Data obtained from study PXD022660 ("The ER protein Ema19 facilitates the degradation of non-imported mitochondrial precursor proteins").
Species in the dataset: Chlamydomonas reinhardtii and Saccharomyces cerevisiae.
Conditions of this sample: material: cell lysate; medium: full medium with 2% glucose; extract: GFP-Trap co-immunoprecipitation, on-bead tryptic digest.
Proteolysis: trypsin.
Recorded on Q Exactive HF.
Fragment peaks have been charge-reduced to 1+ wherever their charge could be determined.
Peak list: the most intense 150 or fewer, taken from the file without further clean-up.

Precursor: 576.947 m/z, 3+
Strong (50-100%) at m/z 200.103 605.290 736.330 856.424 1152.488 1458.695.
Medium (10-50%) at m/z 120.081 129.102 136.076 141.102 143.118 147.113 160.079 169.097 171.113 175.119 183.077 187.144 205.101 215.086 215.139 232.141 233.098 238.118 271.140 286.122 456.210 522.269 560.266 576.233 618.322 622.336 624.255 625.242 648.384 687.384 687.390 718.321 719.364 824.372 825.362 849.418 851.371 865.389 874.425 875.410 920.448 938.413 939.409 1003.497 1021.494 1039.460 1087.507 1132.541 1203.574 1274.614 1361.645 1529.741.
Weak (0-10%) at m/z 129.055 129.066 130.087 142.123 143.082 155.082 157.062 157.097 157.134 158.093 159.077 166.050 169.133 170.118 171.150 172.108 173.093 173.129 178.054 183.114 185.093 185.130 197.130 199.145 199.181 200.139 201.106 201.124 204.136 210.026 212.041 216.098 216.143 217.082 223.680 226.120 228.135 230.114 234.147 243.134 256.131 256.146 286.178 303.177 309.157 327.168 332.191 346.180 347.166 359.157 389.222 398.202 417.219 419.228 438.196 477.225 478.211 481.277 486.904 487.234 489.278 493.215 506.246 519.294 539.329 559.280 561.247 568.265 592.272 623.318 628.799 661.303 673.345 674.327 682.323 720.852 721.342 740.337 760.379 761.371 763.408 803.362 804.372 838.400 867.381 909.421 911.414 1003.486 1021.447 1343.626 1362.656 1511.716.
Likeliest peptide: AQAPSAAEFHTESVQR
Probability correct: 0.99
Modifications: none; Calculated monoisotopic mass: 1727.8227 Da; Share of listed intensity explained: 37%; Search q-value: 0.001
Interpreted peaks:
ion	m/z
imm(F)	120.081
y1-NH3	158.093
a2	172.108
y1	175.119
b2-NH3	183.077
b2	200.103
b2 M+1	201.106
internal SAA	230.114
internal APS-H2O	238.118
internal APS	256.131
b3	271.140
y2	303.177
internal APSA	327.168
internal SAAE	359.157
b5-NH3	438.196
internal PSAAE	456.210
y13+++	486.904
y13+++ M+1	487.234
y4	489.278
y5	618.322
y11-H2O++	628.799
y6	719.364
y13-H2O++	720.852
y13-NH3++	721.342
y7	856.424
y8	1003.497
y9	1132.541
y10	1203.574
y11	1274.614
y12-H2O	1343.626
y12	1361.645
y12 M+1	1362.656
y13	1458.695
y14-H2O	1511.716
y14	1529.741